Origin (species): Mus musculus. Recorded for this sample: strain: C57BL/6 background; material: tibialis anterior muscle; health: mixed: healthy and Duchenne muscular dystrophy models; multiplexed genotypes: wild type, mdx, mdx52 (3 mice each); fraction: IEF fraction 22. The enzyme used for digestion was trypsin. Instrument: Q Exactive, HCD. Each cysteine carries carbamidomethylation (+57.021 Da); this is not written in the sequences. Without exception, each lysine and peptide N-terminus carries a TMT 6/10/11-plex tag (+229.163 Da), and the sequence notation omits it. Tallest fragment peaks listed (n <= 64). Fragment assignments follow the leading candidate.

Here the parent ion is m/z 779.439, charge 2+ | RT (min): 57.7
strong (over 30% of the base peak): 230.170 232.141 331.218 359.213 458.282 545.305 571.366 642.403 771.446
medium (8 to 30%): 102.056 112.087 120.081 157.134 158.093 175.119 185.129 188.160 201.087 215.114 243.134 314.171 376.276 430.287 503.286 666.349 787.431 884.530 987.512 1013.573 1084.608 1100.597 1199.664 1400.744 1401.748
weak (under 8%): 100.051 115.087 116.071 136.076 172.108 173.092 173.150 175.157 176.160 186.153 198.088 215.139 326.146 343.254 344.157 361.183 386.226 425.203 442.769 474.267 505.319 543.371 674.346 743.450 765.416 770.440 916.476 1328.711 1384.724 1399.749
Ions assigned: {"y1 +R": 175.119, "y2 +G": 232.141, "y3 +E": 361.183, "y4 +L": 474.267, "y5 +A": 545.305, "y6 +E": 674.346, "y7 +L": 787.431, "y8 +E": 916.476, "y9 +A": 987.512, "y10 +L": 1100.597, "y11 +V": 1199.664, "b1 +E": 359.213, "b2 +V": 458.282, "b3 +L": 571.366, "b4 +A": 642.403, "b5 +E": 771.446, "b6 +L": 884.530, "b7 +E": 1013.573, "b8 +A": 1084.608, "y1-17": 158.093, "y2-17": 215.114, "y3-17": 344.157, "a1": 331.218, "a2": 430.287, "a3": 543.371, "a5": 743.450, "p-18^2": 770.440, "internal LA-28": 157.134, "internal AE-28": 173.092, "internal LA": 185.129, "internal AE": 201.087, "internal EL-28": 215.139, "internal EL": 243.134, "internal LAE": 314.171, "immonium E": 102.056, "immonium R-17": 112.087, "tag ion": 230.170}
Match: EVLAELEALEGR
Match probability: 99%
Modifications: only the fixed ones | Bonds covered: 11 of 11 | Protein match: Phosphoenolpyruvate carboxykinase [GTP], mitochondrial (Pck2, Q8BH04)